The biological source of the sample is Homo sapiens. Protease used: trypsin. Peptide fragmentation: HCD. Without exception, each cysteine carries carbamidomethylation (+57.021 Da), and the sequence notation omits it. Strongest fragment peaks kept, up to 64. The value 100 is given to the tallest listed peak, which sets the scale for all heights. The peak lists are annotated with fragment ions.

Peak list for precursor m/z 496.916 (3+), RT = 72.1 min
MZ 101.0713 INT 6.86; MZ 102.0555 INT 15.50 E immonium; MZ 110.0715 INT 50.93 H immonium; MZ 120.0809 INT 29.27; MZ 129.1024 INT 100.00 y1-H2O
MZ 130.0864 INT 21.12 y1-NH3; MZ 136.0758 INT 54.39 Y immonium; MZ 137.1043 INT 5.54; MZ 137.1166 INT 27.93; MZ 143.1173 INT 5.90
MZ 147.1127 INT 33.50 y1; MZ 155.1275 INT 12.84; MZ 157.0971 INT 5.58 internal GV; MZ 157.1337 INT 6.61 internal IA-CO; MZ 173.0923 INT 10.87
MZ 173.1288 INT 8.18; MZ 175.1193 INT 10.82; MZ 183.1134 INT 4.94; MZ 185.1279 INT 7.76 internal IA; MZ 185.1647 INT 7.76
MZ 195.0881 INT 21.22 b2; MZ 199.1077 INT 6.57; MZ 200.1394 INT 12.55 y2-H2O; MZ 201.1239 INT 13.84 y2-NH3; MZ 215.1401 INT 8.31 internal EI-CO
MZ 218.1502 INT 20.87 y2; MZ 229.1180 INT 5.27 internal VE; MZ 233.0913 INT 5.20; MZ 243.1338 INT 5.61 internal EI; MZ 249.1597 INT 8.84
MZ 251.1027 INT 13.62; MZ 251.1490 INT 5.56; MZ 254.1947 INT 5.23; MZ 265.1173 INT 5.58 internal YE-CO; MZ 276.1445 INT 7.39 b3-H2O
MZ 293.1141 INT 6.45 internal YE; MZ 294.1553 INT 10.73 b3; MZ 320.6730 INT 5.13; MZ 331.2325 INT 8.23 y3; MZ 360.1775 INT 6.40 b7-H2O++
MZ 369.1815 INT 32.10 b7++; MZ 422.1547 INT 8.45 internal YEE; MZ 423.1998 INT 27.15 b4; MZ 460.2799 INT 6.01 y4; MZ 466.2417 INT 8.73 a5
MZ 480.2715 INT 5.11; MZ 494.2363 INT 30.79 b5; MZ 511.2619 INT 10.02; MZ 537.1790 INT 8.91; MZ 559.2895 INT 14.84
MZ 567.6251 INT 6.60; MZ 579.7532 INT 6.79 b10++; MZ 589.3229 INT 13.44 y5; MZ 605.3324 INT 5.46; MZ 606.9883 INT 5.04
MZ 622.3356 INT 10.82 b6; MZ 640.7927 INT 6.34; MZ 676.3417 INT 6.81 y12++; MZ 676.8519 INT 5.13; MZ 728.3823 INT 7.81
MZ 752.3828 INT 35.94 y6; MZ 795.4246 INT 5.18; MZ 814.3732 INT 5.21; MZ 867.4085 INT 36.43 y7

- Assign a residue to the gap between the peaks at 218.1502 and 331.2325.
  Here the gap is 113.0823, a match for leucine or isoleucine (L/I) with its residue mass of 113.0841.

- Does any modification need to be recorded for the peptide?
  Yes, the peptide carries deamidation on N7.

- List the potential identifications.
  HGVEAKN(+0.98)YEEIAK, near certain

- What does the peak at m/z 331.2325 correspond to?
  The ion y3 gives the peak at m/z 331.2325; it corresponds to the last 3 residues (IAK), charge 1+.